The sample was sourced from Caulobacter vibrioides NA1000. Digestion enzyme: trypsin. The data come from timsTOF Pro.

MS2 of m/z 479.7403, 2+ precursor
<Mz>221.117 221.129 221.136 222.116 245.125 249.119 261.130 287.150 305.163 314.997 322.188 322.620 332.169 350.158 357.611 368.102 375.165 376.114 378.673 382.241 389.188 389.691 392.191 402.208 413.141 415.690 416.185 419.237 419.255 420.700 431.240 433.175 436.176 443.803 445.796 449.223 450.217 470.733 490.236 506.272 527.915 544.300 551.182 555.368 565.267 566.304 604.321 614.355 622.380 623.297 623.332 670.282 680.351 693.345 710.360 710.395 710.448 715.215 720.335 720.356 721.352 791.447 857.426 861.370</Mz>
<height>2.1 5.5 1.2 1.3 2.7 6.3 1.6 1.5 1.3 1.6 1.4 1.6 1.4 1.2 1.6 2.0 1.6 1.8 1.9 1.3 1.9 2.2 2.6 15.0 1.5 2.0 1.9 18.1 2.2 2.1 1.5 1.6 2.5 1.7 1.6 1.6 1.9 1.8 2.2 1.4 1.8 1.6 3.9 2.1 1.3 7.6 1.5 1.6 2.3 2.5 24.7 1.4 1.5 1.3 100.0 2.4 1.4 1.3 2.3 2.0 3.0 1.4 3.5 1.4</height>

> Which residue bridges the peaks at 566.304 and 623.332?
It works out to 57.028, which fits glycine (G) (residue mass 57.021).

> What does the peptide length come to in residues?
Number of residues: 8.

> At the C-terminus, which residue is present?
Arginine, i.e. R.

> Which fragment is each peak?
322.19 (y2 +FR) | 419.24 (y3 +P) | 566.30 (y4 +F) | 623.33 (y5 +G) | 710.36 (y6 +S) | 857.43 (y7 +F) | 249.12 (b2 +TF) | 305.16 (y2-NH3) | 402.21 (y3-NH3) | 693.35 (y6-NH3) | 420.70 (y7-NH3²⁺) | 375.17 (b4-H2O) | 221.13 (a2) | 470.73 (parent-H2O²⁺) | 245.13 (int. FP)

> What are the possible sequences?
TFSGFPFR
Confidence: 0.99